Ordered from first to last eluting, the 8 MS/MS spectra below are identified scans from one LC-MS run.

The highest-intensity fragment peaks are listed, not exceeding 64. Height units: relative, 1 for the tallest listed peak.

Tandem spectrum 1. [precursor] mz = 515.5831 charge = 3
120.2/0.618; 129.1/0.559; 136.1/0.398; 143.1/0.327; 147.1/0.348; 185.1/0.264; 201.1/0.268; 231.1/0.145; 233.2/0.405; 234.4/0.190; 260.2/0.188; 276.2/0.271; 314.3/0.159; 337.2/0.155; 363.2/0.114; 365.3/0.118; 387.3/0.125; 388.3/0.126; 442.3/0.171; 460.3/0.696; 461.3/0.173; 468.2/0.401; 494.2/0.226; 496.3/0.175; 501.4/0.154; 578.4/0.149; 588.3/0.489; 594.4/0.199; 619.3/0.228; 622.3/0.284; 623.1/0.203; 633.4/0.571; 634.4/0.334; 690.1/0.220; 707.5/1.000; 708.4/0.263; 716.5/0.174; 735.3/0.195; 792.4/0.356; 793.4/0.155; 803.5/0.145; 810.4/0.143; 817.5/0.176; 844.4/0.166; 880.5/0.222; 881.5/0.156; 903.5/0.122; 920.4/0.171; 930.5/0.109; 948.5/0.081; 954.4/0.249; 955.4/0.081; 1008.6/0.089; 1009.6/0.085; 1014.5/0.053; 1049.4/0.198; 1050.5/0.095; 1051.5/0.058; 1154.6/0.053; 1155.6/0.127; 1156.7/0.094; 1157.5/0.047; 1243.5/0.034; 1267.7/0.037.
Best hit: MGLGHEQGFGAPCLK [fairly high]
Peak labels: y1 +K at 147.1, y2 +L at 260.2, y3 +C at 363.2, y4 +P at 460.3, y6 +GA at 588.3, y7 +F at 735.3, y8 +G at 792.4, y9 +Q at 920.4, y10 +E at 1049.4, y12 +GH at 1243.5, y12 2+ at 622.3, y14 2+ +GL at 707.5, b5 at 496.3, b8 +EQG at 810.4, b10 +FG at 1014.5, y1-H2O at 129.1, y4-H2O at 442.3, b13-H2O at 1267.7, a12 at 1154.6, imm. F at 120.2, y4 M+1 at 461.3, y8 M+1 at 793.4, y10 M+1 at 1050.5

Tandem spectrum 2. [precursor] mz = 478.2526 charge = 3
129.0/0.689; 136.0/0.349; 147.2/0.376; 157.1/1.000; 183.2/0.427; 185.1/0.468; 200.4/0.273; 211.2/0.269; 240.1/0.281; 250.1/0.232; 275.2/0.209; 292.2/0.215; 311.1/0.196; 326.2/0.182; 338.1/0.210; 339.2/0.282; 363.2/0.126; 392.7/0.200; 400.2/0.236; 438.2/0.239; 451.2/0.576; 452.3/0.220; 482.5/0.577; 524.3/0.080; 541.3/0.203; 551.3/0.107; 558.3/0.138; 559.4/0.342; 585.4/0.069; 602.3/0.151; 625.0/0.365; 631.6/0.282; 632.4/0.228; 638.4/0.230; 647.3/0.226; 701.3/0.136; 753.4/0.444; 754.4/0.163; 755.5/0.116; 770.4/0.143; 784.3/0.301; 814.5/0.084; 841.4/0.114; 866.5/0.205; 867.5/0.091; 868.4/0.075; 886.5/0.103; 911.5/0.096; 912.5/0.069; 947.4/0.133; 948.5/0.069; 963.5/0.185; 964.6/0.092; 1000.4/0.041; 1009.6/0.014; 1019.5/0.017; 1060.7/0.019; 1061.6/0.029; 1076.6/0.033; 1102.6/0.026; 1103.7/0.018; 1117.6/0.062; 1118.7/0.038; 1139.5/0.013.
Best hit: ALMGLYHGQVLCK [fairly high]
Peak labels: y1 +K at 147.2, y2 +C at 250.1, y3 +L at 363.2, y6 +GQV at 647.3, y7 +H at 784.3, y7 2+ at 392.7, y8 +Y at 947.4, y9 +L at 1060.7, y10 +G at 1117.6, y10 2+ at 559.4, y11 2+ +M at 625.0, b2 +AL at 185.1, y1-H2O at 129.0, a2 at 157.1, imm. Y at 136.0, y8 M+1 at 948.5, y10 M+1 at 1118.7

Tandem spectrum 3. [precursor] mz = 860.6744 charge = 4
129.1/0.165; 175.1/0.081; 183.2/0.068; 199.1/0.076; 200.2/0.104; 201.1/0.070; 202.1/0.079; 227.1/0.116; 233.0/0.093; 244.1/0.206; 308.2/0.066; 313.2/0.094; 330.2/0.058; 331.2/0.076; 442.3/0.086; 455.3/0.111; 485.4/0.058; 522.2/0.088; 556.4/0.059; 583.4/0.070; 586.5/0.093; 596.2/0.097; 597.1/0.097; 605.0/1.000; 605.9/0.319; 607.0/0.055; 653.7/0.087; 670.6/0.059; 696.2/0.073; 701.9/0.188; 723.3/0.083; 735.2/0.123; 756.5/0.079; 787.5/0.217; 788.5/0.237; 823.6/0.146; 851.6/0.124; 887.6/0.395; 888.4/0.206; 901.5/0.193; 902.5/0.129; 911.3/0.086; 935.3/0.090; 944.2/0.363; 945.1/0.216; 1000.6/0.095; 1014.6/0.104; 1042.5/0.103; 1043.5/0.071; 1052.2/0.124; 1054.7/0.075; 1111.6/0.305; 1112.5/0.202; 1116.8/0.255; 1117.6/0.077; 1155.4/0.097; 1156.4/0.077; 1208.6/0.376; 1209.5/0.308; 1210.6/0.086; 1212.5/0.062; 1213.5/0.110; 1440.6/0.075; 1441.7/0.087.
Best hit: NSEKFEKPENEIEAQLICEPPINGSSTPNPK [fairly high]
Peak labels: y2 +PK at 244.1, y4 +PN at 455.3, y8 at 787.5, y9 +N at 901.5, y10 +I at 1014.6, y11 +P at 1111.6, y12 +P at 1208.6, y12 2+ at 605.0, y14 +CE at 1440.6, y20 2+ at 1054.7, b2 +NS at 202.1, b3 +E at 331.2, b6 +KFE at 735.2, b12 2+ at 723.3, b14 2+ +EA at 823.6, b15 2+ +Q at 887.6, b16 2+ +L at 944.2, b17 2+ +I at 1000.6, b18 2+ +C at 1052.2, b18 3+ at 701.9, b19 2+ +E at 1116.8, b21 2+ +PP at 1213.5, y1-H2O at 129.1, y2-NH3 at 227.1, b3-H2O or y6-H2O 2+ at 313.2, b4-NH3 or y9-H2O 2+ at 442.3, y9 M+1 at 902.5, y11 M+1 at 1112.5, y12 M+1 at 1209.5

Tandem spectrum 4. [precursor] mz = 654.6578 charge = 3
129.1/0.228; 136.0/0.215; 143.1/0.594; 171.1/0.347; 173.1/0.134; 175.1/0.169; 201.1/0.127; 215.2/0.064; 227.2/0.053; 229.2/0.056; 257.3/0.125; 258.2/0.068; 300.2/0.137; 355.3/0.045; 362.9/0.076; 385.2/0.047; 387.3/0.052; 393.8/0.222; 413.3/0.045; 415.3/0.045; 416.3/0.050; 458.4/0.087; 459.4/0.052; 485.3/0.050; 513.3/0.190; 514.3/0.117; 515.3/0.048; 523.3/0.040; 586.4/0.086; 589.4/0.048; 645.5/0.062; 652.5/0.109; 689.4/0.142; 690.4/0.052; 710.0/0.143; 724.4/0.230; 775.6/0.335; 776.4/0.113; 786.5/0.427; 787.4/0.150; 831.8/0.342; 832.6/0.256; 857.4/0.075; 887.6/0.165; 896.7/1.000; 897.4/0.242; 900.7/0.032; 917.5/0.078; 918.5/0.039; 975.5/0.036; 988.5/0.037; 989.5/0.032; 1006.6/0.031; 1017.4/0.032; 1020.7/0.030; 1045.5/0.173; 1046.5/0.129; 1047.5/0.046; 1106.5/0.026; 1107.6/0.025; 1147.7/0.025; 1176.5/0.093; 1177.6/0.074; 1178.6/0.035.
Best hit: AVELMDRTEMPCQALVR [fairly high]
Peak labels: y1 +R at 175.1, y3 +LV at 387.3, y4 +A at 458.4, y5 +Q at 586.4, y6 +C at 689.4, y7 +P at 786.5, y7 2+ at 393.8, y8 +M at 917.5, y11 2+ +RTE at 652.5, y12 2+ +D at 710.0, y13 2+ +M at 775.6, y14 2+ +L at 831.8, y15 2+ +E at 896.7, b2 +AV at 171.1, b3 +E at 300.2, b4 +L at 413.3, b9 at 1045.5, b9 2+ at 523.3, b10 +M at 1176.5, y15-H2O 2+ at 887.6, a2 at 143.1, y6 M+1 at 690.4, y8 M+1 at 918.5, b10 M+1 at 1177.6

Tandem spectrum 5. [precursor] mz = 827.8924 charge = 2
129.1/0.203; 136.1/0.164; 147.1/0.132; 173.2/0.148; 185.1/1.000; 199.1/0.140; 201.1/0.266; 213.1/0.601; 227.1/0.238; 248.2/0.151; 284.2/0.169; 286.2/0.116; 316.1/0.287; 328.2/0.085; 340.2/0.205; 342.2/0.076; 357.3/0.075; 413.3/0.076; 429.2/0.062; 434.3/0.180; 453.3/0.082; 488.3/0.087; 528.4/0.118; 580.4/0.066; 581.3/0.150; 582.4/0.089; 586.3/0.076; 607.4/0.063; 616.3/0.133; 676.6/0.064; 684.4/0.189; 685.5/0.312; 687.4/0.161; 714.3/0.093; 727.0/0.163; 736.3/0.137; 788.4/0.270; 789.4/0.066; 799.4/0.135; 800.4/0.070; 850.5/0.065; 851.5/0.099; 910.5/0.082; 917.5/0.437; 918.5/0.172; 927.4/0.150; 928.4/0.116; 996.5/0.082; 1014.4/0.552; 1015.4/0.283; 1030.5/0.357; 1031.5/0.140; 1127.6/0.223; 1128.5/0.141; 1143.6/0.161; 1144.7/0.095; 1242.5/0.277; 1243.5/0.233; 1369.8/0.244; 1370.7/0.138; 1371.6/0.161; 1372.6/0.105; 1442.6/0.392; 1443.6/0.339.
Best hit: LVAEDLSQDCFWTK [fairly high]
Peak labels: y1 +K at 147.1, y2 +T at 248.2, y3 +W at 434.3, y4 +F at 581.3, y5 +C at 684.4, y6 +D at 799.4, y7 +Q at 927.4, y8 +S at 1014.4, y9 +L at 1127.6, y10 +D at 1242.5, y11 +E at 1371.6, y12 +A at 1442.6, b2 +LV at 213.1, b3 +A at 284.2, b4 +E at 413.3, b5 +D at 528.4, y1-H2O at 129.1, y8-H2O at 996.5, a2 at 185.1, y6 M+1 at 800.4, y8 M+1 at 1015.4, y9 M+1 at 1128.5, y10 M+1 at 1243.5, y11 M+1 at 1372.6, y12 M+1 at 1443.6

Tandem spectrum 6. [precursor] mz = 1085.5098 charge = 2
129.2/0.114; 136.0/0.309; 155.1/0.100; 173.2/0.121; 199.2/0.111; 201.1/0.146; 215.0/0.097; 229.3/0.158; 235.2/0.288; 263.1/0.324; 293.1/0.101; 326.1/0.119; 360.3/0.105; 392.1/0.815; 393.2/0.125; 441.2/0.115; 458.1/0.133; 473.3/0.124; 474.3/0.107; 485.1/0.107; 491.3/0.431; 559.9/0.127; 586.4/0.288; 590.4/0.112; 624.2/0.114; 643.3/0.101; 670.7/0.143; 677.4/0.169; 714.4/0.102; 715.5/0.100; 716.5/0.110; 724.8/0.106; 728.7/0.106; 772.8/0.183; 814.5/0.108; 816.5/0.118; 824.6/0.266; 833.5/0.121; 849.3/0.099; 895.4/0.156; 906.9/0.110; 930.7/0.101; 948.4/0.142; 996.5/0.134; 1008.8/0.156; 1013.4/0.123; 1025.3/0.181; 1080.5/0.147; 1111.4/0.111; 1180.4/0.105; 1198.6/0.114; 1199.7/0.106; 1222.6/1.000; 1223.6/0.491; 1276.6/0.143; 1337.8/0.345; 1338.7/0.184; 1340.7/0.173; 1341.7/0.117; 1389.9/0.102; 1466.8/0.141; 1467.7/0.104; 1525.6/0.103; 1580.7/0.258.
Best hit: VYEVVNEDPETAFCTLANR [fairly high]
Peak labels: y3 +ANR at 360.3, y4 +L at 473.3, y6 +CT at 677.4, y7 +F at 824.6, y8 +A at 895.4, y9 +T at 996.5, y11 +PE at 1222.6, y12 +D at 1337.8, y14 +NE at 1580.7, b2 +VY at 263.1, b3 +E at 392.1, b4 +V at 491.3, b5 +V at 590.4, b7 +NE at 833.5, b8 +D at 948.4, b7-NH3 at 816.5, a2 at 235.2, imm. Y at 136.0, b3 M+1 at 393.2, y11 M+1 at 1223.6, y12 M+1 at 1338.7

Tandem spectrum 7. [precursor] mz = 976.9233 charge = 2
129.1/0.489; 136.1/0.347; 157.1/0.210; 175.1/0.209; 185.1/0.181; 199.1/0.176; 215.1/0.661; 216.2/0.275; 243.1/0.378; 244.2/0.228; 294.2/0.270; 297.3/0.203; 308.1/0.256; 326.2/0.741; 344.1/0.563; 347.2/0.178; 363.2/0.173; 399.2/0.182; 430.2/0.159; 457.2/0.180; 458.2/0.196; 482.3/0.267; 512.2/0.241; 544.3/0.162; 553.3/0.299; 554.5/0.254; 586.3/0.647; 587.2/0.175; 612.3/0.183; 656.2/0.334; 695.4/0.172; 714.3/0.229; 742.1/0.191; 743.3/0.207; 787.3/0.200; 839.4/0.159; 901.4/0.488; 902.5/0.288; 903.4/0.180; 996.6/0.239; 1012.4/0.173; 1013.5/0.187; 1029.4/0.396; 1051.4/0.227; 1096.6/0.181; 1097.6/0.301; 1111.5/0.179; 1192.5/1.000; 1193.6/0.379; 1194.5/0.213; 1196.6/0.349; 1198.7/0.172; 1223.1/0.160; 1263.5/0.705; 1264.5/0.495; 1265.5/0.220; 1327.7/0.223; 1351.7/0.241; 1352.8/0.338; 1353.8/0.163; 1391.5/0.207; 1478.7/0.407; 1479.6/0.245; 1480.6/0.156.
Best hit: EITMSQAYQNMCAGMFK [fairly high]
Peak labels: y2 +FK at 294.2, y4 +GM at 482.3, y5 +A at 553.3, y6 +C at 656.2, y7 +M at 787.3, y8 +N at 901.4, y9 +Q at 1029.4, y10 +Y at 1192.5, y11 +A at 1263.5, y12 +Q at 1391.5, y13 +S at 1478.7, b2 +EI at 243.1, b3 +T at 344.1, y1-H2O at 129.1, y9-NH3 at 1012.4, b3-H2O at 326.2, b4-H2O at 457.2, b4-NH3 at 458.2, b5-H2O at 544.3, b7-H2O at 743.3, a2 at 215.1, imm. Y at 136.1, y8 M+1 at 902.5, y10 M+1 at 1193.6, y11 M+1 at 1264.5, y13 M+1 at 1479.6

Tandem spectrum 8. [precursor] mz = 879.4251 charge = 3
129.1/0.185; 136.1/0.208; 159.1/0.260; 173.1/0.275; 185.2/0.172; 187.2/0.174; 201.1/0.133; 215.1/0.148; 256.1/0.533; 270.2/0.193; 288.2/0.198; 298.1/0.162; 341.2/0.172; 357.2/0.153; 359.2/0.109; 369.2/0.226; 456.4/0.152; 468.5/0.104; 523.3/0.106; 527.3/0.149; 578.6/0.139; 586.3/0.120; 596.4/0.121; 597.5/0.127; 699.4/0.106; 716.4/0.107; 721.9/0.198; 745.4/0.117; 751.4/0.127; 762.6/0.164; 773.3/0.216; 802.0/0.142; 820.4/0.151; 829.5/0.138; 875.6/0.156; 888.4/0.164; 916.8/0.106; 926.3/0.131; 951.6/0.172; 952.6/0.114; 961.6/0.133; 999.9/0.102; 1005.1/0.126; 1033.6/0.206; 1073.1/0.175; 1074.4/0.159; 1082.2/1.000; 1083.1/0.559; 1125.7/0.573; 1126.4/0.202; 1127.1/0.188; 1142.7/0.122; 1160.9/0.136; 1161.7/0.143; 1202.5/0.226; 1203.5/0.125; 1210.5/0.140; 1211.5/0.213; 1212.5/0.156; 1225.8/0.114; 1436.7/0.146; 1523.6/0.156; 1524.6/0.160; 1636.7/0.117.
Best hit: VSSISPGSATLLSSFGAWDHICNMR [fairly high]
Peak labels: y4 at 523.3, y6 +HI at 773.3, y7 +D at 888.4, y8 +W at 1074.4, y10 +GA at 1202.5, y12 +SF at 1436.7, y13 +S at 1523.6, y13 2+ at 762.6, y14 +L at 1636.7, y15 2+ +L at 875.6, y16 2+ +T at 926.3, y17 2+ +A at 961.6, y18 2+ +S at 1005.1, y19 2+ +G at 1033.6, y20 2+ +P at 1082.2, y20 3+ at 721.9, y21 2+ +S at 1125.7, y23 2+ +SI at 1225.8, b2 +VS at 187.2, y2-H2O at 288.2, y20-H2O 2+ at 1073.1, b3-H2O at 256.1, b4-H2O at 369.2, a4 at 359.2, imm. W at 159.1, y10 M+1 at 1203.5, y13 M+1 at 1524.6

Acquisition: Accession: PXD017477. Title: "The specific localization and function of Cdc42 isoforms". Sampled organism(s): Homo sapiens. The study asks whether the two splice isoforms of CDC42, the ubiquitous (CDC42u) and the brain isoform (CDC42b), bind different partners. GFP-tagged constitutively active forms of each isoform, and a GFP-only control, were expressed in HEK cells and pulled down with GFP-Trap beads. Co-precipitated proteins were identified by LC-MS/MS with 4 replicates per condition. The sample: strain: HEK; material: cell lysate; extract: GFP-Trap immunoprecipitation, on-bead trypsin/LysC digest; time: 2 days after transfection. Digestion: trypsin. Fragmentation: HCD; instrument: Orbitrap Fusion. MS2 resolution: low (0.5 m/z tolerance).